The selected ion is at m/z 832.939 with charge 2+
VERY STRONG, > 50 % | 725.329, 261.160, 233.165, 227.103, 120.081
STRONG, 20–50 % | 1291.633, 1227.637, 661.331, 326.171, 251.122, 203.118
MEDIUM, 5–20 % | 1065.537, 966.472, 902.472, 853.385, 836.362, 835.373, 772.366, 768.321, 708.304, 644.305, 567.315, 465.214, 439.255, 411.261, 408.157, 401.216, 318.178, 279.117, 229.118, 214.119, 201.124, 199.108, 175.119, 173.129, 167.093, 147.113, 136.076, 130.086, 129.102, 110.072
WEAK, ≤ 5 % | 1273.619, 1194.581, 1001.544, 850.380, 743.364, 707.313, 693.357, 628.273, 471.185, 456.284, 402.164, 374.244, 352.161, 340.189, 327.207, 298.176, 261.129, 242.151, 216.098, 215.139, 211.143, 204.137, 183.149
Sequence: IFIPEVLQPYM(ox)NGK
Assignment confidence: 0.99
Modified residues: oxidation on M11
Molecular formula: C78H121N17O21S
Measured neutral mass: 1663.863 Da
Peak annotations:
m/z 147.113: y1+
m/z 204.137: y2+
m/z 318.178: y3+
m/z 465.214: y4+
m/z 628.273: y5+
m/z 725.329: y6+
m/z 853.385: y7+
m/z 966.472: y8+
m/z 1065.537: y9+
m/z 1194.581: y10+
m/z 1291.633: y11+
m/z 261.160: b2+
m/z 374.244: b3+
m/z 129.102: y1-H2O+
m/z 130.086: y1-NH3+
m/z 401.216: y4-CH4SO+
m/z 661.331: y6-CH4SO+
m/z 708.304: y6-NH3+
m/z 836.362: y7-NH3+
m/z 902.472: y8-CH4SO+
m/z 1001.544: y9-CH4SO+
m/z 1227.637: y11-CH4SO+
m/z 1273.619: y11-H2O+
m/z 233.165: a2+
m/z 183.149: int(IP-CO)
m/z 199.108: int(PE-CO)
m/z 201.124: int(EV-CO)
m/z 211.143: int(IP)
m/z 227.103: int(PE)
m/z 229.118: int(EV)
m/z 242.151: int(LQ)
m/z 326.171: int(PEV)
m/z 340.189: int(IPE)
m/z 408.157: int(PYM(ox))
m/z 439.255: int(IPEV)
m/z 567.315: int(PEVLQ)
m/z 120.081: F immonium
m/z 136.076: Y immonium

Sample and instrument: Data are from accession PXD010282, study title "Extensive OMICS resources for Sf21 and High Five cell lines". The study's record names Spodoptera frugiperda and Trichoplusia ni. Conditions of this sample: strain: Sf21; material: cells; extract: tryptic peptides, high pH reversed-phase prefractionated; method: MaxQuant Andromeda peak list, HCD FTMS. Peptides were produced with trypsin as the protease. The software merged each recognised isotope cluster into one peak at charge 1.